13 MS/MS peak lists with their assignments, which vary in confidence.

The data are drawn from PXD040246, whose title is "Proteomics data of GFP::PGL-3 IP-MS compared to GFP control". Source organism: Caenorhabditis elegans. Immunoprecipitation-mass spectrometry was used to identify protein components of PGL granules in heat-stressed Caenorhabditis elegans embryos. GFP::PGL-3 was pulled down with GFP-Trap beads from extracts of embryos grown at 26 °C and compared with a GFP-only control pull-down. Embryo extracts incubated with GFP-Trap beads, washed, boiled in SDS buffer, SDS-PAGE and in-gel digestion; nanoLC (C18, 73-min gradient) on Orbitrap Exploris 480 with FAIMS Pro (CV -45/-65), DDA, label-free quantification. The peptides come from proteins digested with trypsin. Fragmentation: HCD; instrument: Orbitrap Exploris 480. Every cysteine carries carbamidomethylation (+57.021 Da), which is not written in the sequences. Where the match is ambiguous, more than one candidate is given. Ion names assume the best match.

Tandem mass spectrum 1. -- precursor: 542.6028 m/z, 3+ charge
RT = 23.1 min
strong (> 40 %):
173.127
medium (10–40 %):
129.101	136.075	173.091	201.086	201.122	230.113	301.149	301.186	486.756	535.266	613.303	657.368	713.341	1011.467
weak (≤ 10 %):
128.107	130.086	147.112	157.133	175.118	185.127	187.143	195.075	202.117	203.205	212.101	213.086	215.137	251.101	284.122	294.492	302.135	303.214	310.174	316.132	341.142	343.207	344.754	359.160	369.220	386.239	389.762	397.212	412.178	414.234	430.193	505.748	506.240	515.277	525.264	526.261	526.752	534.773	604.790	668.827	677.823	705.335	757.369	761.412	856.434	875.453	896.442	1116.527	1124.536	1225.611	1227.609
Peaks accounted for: 147.112 [y1 +K], 310.174 [y2 +Y], 896.442 [y7], 1011.467 [y8 +D], 506.240 [y8 2+], 613.303 [y10 2+ +TL], 677.823 [y11 2+ +E], 713.341 [y12 2+ +A], 201.122 [b2 +SI], 129.101 [y1-H2O], 130.086 [y1-NH3], 604.790 [y10-NH3 2+], 173.127 [a2], 157.133 [int IA-CO], 173.091 [int AE-CO], 185.127 [int IA], 187.143 [int TL-CO], 201.086 [int AE], 215.137 [int TL], 284.122 [int AET-H2O], 302.135 [int AET], 136.075 [imm. Y]
Proposed peptide: SIAETLDTNKNEYK
Confidence: good, 95%
Other possibilities: none

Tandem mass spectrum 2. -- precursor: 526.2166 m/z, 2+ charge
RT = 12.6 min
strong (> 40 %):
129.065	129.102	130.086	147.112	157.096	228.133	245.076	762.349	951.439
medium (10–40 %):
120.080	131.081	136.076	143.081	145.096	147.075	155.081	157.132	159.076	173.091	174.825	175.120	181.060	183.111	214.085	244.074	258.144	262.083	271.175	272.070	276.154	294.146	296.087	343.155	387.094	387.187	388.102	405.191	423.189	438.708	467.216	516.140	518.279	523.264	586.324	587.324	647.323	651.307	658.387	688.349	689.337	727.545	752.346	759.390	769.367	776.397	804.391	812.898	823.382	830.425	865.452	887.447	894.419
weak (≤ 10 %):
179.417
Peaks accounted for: 147.112 [y1 +K], 276.154 [y2 +E], 518.279 [y4 +LE], 647.323 [y5 +E], 762.349 [y6 +D], 129.102 [y1-H2O], 130.086 [y1-NH3], 258.144 [y2-H2O], 387.187 [y3-H2O], 272.070 [b2-H2O], 387.094 [b3-H2O], 516.140 [b4-H2O], 262.083 [a2]
Proposed peptide: ECDELEEK
Confidence: firm, 98%
Other possibilities: none

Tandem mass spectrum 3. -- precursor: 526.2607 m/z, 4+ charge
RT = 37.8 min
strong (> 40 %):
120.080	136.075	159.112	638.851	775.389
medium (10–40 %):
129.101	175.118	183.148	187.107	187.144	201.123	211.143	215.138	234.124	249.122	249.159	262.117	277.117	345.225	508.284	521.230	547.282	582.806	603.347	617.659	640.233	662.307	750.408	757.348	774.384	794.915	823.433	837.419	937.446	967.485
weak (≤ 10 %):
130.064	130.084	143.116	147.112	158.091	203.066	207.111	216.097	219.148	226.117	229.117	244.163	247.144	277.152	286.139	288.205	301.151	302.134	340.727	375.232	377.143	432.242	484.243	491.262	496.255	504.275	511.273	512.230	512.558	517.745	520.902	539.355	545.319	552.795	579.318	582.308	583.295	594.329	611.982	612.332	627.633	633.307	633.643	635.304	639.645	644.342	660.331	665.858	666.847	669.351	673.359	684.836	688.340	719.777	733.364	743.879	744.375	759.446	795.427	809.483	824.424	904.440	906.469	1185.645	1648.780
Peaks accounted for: no ion series assigned
Proposed peptide: no confident match

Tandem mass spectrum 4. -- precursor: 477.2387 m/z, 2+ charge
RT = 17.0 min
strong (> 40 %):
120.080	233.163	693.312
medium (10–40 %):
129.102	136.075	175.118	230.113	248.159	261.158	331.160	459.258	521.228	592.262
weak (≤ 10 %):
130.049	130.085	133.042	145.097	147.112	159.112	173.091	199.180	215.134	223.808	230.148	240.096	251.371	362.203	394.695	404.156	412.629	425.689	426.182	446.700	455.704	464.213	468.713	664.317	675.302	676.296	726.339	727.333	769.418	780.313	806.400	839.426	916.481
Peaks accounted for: 175.118 [y1 +R], 464.213 [y4 +SSD], 521.228 [y5 +G], 592.262 [y6 +A], 693.312 [y7 +T], 806.400 [y8 +I], 261.158 [b2 +FI], 362.203 [b3 +T], 664.317 [b7], 675.302 [y7-H2O], 676.296 [y7-NH3], 394.695 [y8-H2O 2+], 233.163 [a2], 468.713 [precursor-NH3 2+], 145.097 [int TA-CO], 173.091 [int TA], 230.113 [int TAG], 120.080 [imm. F]
Proposed peptide: FITAGSSDR
Confidence: firm, 98%
Other possibilities: none

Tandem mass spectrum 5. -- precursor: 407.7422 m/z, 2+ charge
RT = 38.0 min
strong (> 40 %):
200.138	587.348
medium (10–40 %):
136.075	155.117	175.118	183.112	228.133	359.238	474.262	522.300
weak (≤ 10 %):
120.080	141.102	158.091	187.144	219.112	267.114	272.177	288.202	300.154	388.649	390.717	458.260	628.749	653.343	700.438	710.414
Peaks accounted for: 175.118 [y1 +R], 288.202 [y2 +L], 359.238 [y3 +A], 474.262 [y4 +D], 587.348 [y5 +I], 700.438 [y6 +I], 228.133 [b2 +NI], 158.091 [y1-NH3], 200.138 [a2], 300.154 [int IDA]
Proposed peptide: NIIDALR
Confidence: firm, 98%
Other possibilities: none

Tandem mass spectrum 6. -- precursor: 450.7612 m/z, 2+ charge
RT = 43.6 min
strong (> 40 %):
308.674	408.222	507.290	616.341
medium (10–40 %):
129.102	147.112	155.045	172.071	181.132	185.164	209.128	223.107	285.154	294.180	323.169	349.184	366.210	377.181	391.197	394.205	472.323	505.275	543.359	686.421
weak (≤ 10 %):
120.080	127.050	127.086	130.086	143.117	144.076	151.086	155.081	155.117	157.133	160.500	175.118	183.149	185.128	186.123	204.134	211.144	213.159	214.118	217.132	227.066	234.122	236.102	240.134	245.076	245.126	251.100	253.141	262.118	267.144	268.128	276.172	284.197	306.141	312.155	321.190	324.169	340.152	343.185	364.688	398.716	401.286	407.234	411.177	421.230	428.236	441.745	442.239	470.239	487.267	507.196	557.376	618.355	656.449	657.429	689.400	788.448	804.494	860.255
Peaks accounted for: no ion series assigned
Proposed peptide: not identified

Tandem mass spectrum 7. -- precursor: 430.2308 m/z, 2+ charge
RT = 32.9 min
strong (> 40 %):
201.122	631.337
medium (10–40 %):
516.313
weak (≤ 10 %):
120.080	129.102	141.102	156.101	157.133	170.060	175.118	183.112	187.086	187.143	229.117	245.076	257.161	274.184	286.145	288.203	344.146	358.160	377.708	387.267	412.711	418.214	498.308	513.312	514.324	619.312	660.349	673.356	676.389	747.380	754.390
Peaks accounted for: 175.118 [y1 +R], 274.184 [y2 +V], 387.267 [y3 +L], 516.313 [y4 +E], 631.337 [y5 +D], 229.117 [b2 +DI], 344.146 [b3 +D], 257.161 [y2-NH3], 498.308 [y4-H2O], 201.122 [a2], 245.076 [int DE], 358.160 [int IDE]
Proposed peptide: DIDELVR
Confidence: good, 85%
Other possibilities: none

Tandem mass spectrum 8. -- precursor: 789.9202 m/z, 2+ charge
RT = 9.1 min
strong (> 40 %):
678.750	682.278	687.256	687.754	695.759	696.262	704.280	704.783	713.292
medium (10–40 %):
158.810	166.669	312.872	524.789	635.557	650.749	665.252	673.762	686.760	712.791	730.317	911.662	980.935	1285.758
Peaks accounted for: no ion series assigned
Proposed peptide: no confident match

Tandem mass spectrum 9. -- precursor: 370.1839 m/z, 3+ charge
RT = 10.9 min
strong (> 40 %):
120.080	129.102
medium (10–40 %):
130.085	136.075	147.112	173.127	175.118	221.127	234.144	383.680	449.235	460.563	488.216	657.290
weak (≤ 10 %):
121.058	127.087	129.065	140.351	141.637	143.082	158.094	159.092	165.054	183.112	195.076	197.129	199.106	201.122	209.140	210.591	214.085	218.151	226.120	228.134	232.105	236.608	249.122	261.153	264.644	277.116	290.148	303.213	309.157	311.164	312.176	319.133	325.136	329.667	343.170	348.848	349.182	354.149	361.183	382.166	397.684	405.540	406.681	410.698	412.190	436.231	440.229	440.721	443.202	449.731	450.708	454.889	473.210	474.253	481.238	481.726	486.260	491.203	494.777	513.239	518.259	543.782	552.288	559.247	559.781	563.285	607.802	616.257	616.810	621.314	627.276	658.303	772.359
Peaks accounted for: no ion series assigned
Proposed peptide: not identified

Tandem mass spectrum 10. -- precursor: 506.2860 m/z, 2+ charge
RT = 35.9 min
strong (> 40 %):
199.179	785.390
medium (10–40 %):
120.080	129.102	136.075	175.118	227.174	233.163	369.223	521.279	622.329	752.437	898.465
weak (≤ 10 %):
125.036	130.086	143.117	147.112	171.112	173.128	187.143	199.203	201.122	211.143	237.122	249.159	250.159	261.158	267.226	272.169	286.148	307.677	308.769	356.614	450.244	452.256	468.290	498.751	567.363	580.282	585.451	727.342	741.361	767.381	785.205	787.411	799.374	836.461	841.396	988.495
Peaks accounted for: 175.118 [y1 +R], 450.244 [y3 +FQ], 521.279 [y4 +A], 622.329 [y5 +T], 785.390 [y6 +Y], 898.465 [y7 +L], 227.174 [b2 +IL], 286.148 [y2-NH3], 767.381 [y6-H2O], 199.179 [a2], 120.080 [imm. F], 136.075 [imm. Y]
Proposed peptide: ILYTAFQR
Confidence: firm, 98%
Other possibilities: none

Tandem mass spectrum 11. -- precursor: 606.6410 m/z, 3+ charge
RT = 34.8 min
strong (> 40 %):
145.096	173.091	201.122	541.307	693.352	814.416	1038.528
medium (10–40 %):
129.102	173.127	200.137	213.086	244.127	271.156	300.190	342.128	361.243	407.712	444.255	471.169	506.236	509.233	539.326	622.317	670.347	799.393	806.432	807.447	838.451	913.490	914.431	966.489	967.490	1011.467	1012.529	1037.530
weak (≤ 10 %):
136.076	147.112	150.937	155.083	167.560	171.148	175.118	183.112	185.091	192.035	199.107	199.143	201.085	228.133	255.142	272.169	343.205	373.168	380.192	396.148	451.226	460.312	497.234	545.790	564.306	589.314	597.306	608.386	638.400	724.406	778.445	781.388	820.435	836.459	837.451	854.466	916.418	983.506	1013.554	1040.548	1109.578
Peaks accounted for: no ion series assigned
Proposed peptide: unknown

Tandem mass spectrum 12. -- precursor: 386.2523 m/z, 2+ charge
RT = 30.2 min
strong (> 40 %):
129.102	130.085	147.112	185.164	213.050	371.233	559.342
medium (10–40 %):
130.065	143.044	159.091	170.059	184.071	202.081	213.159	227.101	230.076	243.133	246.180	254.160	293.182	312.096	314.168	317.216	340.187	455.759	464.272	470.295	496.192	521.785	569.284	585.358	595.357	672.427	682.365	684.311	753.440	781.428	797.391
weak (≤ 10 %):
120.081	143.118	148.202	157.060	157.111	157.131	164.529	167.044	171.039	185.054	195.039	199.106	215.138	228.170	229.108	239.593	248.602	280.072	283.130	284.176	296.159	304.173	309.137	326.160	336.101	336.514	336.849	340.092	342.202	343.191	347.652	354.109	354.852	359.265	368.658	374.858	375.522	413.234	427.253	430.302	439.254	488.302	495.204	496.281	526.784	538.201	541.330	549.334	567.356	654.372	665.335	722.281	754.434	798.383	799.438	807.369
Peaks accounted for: no ion series assigned
Proposed peptide: unidentified

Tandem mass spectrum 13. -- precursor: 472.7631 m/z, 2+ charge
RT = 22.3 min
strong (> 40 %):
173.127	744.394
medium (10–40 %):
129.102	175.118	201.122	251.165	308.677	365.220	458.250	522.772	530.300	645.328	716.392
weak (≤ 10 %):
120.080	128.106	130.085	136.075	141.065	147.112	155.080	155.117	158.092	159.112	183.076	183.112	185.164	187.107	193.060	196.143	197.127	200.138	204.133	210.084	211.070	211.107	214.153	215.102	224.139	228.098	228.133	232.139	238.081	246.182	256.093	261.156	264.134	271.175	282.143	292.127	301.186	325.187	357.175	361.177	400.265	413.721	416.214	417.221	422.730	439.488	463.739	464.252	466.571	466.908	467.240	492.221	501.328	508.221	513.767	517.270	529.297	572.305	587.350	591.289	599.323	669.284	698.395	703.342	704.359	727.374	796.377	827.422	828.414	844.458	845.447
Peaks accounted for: 175.118 [y1 +R], 417.221 [y4 +NGA], 530.300 [y5 +L], 645.328 [y6 +D], 744.394 [y7 +V], 201.122 [b2 +TV], 158.092 [y1-NH3], 727.374 [y7-NH3], 413.721 [y8-NH3 2+], 183.112 [b2-H2O], 173.127 [a2], 187.107 [int VD-CO], 200.138 [int LN-CO], 215.102 [int VD], 228.133 [int LN]
Proposed peptide: TVVDLNGAR
Confidence: fair, 80%
Other possibilities: none